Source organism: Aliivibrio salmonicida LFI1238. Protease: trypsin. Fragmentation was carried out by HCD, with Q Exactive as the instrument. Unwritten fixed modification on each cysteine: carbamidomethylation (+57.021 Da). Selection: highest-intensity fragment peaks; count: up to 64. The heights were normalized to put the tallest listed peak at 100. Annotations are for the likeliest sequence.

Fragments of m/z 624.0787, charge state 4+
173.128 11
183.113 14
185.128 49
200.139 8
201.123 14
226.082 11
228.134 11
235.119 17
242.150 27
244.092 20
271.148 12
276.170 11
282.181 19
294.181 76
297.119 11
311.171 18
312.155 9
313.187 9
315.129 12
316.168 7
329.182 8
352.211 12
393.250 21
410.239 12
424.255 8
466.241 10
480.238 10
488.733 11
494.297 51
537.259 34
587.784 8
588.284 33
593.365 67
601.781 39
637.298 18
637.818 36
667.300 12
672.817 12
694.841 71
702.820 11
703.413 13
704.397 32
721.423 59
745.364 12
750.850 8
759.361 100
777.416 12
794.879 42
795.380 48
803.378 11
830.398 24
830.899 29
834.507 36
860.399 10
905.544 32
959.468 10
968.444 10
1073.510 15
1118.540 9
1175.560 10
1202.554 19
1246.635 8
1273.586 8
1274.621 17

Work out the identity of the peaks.
mz,ion
173.128,internal VT-CO
183.113,internal VT-H2O
185.128,b2
200.139,internal QV-CO
201.123,internal VT
226.082,internal NE-H2O
228.134,internal QV
235.119,internal PH
242.150,internal LQ
244.092,internal NE
276.170,y2-H2O
294.181,y2
297.119,internal NEA-H2O
311.171,internal QVT-H2O
313.187,internal ALQ
315.129,internal NEA
316.168,b3
329.182,internal QVT
352.211,y6-H2O++
393.250,y3
494.297,y4
588.284,b11++
593.365,y5
637.818,b12++
694.841,b13++
703.413,y6-H2O
704.397,y6-NH3
721.423,y6
750.850,b14-NH3++
759.361,b14++
777.416,b7
794.879,b15++
795.380,b15++ 13C
830.398,b16++
830.899,b16++ 13C
834.507,y7
905.544,y8
1118.540,b10
1175.560,b11
1246.635,a12
1274.621,b12

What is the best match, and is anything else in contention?
IAMPHARPEDGVNEAALQVTVFK
Estimated confidence: 0.99

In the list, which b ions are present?
b2, b3, b7, b10, b11, b12, b13, b14, b15 and b16.

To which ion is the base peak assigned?
m/z 759.361 is identified as b14++, representing the first 14 residues (IAMPHARPEDGVNE), charge 2+.